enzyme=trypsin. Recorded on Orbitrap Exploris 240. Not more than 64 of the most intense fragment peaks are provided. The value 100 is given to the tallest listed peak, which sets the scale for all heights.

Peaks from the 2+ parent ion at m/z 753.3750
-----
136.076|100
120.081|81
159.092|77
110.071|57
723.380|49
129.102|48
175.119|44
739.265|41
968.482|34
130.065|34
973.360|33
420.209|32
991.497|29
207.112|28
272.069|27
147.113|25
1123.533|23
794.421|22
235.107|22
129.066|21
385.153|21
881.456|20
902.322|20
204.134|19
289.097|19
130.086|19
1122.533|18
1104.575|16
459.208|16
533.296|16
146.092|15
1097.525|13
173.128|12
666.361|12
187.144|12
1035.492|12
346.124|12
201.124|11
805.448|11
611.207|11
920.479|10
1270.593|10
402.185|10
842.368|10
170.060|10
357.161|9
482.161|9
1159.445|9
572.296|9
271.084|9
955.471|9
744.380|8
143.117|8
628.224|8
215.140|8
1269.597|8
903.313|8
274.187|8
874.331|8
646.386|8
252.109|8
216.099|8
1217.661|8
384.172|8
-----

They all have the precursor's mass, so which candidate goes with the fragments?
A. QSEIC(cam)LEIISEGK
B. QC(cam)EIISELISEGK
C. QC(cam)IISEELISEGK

C fits best. b and y ions matched to peaks: 6 for A, 7 for B and 10 for C.

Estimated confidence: 90%
What each peak is: 147.113 -> y1 | 204.134 -> y2 | 420.209 -> y4 | 533.296 -> y5 | 646.386 -> y6 | 991.497 -> y9 | 1104.575 -> y10 | 1217.661 -> y11 | 289.097 -> b2 | 402.185 -> b3 | 129.102 -> y1-H2O | 130.086 -> y1-NH3 | 271.084 -> b2-H2O | 272.069 -> b2-NH3 | 384.172 -> b3-H2O | 385.153 -> b3-NH3 | 842.368 -> b7-H2O | 744.380 -> p-H2O 2+ | 346.124 -> SEE internal | 459.208 -> ISEE internal
Another precursor seems to contribute: YAFSDDSSELTIR, charge 2, m/z 752.35; its peaks: 175.119 -> y1 | 235.107 -> b2 | 805.448 -> y7 | 1035.492 -> y9 | 1122.533 -> y10 | 1269.597 -> y11